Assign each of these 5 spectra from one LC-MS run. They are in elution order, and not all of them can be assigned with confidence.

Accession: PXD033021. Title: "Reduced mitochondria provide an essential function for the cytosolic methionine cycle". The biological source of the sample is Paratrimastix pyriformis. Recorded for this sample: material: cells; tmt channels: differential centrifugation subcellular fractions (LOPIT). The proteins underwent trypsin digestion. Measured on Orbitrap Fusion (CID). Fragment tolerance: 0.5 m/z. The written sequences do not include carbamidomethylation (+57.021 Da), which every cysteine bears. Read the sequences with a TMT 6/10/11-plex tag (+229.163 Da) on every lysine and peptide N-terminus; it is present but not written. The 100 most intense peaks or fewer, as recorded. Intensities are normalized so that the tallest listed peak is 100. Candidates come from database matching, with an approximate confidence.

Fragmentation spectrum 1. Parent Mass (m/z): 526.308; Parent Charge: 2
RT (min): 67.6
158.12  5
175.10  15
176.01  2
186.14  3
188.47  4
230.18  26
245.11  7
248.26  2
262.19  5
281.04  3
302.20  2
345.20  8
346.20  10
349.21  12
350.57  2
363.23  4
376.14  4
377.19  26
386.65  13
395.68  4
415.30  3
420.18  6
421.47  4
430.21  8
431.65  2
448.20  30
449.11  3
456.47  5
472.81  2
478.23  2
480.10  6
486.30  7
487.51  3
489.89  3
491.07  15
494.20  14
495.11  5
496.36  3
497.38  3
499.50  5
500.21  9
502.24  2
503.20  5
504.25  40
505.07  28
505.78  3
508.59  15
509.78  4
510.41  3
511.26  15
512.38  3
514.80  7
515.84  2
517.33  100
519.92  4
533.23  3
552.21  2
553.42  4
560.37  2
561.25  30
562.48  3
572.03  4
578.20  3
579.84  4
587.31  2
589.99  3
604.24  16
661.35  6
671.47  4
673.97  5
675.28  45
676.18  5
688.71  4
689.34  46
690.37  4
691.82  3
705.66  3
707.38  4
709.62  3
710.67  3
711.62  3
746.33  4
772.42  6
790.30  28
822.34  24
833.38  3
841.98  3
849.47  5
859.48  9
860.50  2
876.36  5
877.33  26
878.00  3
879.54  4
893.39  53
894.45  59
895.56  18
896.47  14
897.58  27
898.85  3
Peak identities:
* 175.10 = y1
* 349.21 = a1
* 377.19 = b1
* 420.18 = a2
* 430.21 = b2-H2O
* 448.20 = b2
* 449.11 = b2 M+1
* 491.07 = y4
* 517.33 = precursor-H2O++
* 533.23 = a3
* 561.25 = b3
* 587.31 = y5-NH3
* 604.24 = y5
* 675.28 = y6
* 676.18 = y6 M+1
* 689.34 = b4
* 690.37 = b4 M+1
* 772.42 = b5-H2O
* 790.30 = b5
* 859.48 = b6-H2O
* 860.50 = b6-H2O M+1
* 877.33 = b6
ID: FALQTSR
Est. probability: 95%
Calculated monoisotopic mass: 1050.6025 Da | Measured neutral mass: 1050.601 Da

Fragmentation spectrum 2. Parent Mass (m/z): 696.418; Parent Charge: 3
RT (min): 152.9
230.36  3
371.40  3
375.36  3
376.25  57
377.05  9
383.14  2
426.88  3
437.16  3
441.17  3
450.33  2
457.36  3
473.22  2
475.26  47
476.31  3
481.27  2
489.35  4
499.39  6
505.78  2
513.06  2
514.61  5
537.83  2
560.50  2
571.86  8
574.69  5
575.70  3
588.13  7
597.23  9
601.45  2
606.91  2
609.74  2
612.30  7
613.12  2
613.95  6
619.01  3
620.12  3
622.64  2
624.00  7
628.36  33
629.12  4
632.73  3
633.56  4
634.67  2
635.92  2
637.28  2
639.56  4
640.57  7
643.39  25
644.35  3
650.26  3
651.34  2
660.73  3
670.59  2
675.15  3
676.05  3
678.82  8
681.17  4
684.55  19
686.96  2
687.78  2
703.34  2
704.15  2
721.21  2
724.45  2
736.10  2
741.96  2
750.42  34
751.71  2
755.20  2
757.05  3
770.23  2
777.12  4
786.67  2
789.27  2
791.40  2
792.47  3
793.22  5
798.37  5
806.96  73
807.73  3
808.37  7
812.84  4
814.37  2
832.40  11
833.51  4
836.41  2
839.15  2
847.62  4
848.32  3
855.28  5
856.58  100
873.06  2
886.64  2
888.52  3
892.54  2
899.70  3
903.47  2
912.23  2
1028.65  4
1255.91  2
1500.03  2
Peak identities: nothing assigned
ID: none found
Measured neutral mass: 2086.232 Da

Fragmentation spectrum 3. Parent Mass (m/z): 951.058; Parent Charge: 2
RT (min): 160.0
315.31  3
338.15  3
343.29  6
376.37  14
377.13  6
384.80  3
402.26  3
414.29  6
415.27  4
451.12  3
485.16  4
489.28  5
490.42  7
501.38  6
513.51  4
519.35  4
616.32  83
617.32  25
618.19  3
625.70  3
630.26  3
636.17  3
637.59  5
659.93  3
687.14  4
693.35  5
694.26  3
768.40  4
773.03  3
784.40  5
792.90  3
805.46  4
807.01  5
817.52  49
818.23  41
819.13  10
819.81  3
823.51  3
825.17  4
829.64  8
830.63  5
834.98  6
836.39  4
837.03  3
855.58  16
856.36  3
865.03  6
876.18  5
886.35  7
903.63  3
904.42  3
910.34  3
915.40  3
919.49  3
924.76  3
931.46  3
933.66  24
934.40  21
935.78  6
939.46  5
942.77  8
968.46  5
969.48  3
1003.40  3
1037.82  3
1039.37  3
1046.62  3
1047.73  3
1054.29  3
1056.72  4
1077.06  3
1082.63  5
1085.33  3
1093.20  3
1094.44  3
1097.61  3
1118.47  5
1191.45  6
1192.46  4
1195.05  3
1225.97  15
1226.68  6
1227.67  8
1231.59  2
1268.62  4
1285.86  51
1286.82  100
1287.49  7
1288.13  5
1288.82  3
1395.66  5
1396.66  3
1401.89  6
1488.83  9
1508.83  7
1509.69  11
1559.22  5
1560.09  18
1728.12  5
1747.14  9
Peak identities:
* 315.31 = a1
* 343.29 = b1
* 414.29 = b2
* 501.38 = b3
* 616.32 = b4
* 617.32 = b4 M+1
* 855.58 = b7
* 933.66 = y9
* 1285.86 = y13
* 1401.89 = a13
ID: LASDPAALGAYLGLLAR
Est. probability: 95%
Calculated monoisotopic mass: 1900.0985 Da | Measured neutral mass: 1900.101 Da

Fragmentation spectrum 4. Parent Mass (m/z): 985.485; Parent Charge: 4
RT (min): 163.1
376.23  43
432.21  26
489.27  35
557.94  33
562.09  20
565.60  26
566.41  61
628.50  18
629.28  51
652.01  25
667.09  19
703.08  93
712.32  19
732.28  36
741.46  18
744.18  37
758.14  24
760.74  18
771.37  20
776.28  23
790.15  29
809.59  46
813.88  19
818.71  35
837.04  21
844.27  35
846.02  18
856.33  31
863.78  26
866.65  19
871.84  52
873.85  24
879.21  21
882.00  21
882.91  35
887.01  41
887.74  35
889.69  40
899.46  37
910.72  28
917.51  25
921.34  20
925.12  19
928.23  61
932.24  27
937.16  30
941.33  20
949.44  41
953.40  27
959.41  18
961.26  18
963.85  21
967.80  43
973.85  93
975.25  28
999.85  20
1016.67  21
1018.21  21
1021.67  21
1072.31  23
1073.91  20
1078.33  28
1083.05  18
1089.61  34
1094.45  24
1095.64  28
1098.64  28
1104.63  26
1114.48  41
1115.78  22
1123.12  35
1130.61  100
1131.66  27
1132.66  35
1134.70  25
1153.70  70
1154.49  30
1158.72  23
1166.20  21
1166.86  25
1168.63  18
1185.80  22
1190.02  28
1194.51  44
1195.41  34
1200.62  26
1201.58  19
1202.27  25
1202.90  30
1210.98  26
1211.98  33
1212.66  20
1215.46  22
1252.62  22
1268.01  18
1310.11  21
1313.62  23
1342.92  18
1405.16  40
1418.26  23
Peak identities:
* 432.21 = b2
* 629.28 = y5
* 959.41 = y17++
* 1073.91 = y19++
* 1089.61 = b8
* 1130.61 = y10
* 1131.66 = y10 M+1
* 1153.70 = b20++
* 1166.20 = y21++
* 1194.51 = y22++
* 1405.16 = b24++
ID: TTTPSSWVDEAFGGQTQLAVLENFPTSSEPDIER
Est. probability: 90%
Calculated monoisotopic mass: 3937.9061 Da | Measured neutral mass: 3937.911 Da

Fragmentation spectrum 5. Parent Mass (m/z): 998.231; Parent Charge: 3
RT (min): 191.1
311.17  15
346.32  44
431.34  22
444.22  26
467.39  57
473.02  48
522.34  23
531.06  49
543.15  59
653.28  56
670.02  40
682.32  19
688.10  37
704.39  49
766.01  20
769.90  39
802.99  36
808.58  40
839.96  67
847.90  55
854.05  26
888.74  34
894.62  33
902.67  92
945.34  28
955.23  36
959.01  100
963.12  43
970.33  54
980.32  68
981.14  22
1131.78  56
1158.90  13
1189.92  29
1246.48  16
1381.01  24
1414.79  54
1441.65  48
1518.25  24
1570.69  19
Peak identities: nothing assigned
ID: no confident match
Measured neutral mass: 2991.671 Da